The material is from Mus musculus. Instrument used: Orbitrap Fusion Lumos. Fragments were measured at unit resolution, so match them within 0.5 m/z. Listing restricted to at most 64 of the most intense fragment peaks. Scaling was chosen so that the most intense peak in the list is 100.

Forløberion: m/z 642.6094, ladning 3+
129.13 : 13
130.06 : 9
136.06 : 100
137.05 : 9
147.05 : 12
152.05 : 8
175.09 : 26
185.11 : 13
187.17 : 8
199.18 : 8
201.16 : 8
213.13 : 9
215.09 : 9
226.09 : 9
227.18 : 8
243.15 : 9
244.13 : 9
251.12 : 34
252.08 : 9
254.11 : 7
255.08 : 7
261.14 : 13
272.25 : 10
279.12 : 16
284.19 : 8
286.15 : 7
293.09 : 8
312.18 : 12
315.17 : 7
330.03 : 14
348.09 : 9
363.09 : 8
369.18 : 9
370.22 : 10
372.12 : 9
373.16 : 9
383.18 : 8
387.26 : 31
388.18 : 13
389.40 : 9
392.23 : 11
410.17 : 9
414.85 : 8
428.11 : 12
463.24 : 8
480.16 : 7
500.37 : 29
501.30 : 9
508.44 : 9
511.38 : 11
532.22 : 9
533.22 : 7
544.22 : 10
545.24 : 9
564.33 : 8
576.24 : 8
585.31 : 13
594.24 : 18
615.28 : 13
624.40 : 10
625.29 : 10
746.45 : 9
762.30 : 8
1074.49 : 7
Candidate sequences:
1) MFLAYQDQS(ph)FDIPDR: 98%
Mods: phosphorylation on S9; Chemical formula: C83H121N20O29PS; From protein: Lysosomal-trafficking regulator (Lyst, P97412)
Fragment annotation: y1 = 175.09 | y3 = 387.26 | y4 = 500.37 | y5 = 615.28 | y6 = 762.30 | b2 = 279.12 | b3 = 392.23 | b4 = 463.24 | y3-H2O = 369.18 | y3-NH3 = 370.22 | y8-H3PO4^2 = 480.16 | y9-H3PO4 = 1074.49 | b2-H2O = 261.14 | a2 = 251.12 | immonium Y = 136.06 | y4 iso1 = 501.30